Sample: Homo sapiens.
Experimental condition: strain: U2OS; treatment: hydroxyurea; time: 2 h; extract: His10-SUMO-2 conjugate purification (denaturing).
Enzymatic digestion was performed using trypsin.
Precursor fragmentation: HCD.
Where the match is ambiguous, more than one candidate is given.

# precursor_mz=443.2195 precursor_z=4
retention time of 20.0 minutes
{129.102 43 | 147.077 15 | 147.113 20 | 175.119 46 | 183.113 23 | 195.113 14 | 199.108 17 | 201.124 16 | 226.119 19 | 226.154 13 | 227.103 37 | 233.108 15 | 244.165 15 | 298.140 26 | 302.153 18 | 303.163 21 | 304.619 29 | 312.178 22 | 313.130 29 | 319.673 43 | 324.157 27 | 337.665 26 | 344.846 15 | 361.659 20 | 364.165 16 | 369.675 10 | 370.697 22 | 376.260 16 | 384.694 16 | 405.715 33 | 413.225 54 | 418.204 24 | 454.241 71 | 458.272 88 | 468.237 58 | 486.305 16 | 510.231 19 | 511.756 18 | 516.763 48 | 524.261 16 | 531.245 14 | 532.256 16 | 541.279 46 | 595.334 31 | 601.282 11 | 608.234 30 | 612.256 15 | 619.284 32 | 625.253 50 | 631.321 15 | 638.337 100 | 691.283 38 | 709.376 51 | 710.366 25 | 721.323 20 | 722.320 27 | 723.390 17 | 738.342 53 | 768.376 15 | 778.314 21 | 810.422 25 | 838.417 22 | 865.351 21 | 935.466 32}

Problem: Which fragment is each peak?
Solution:
* 175.12 = y1
* 312.18 = y2
* 413.23 = y3
* 541.28 = y4
* 638.34 = y5
* 319.67 = y5 2+
* 709.38 = y6
* 838.42 = y7
* 935.47 = y8
* 468.24 = y8 2+
* 516.76 = y9 2+
* 344.85 = y9 3+
* 510.23 = b4
* 625.25 = b5
* 313.13 = b5 2+
* 738.34 = b6
* 369.68 = b6 2+
* 418.20 = b7 2+
* 531.25 = b9 2+
* 524.26 = y4-NH3
* 608.23 = b5-NH3
* 304.62 = b5-NH3 2+
* 721.32 = b6-NH3
* 195.11 = internal PP
* 199.11 = internal PE-CO
* 226.12 = internal PQ
* 227.10 = internal PE
* 298.14 = internal PEA
* 324.16 = internal PPE

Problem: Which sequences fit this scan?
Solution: KEDHDLPPEAPQTHR (prob. 99%)

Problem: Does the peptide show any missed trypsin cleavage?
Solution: 1 in total, after K1.

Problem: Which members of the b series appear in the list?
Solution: b4, b5, b6, b7 and b9.

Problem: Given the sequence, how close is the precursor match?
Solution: With a calculated m/z of 443.2196, the error comes to -0.2 ppm.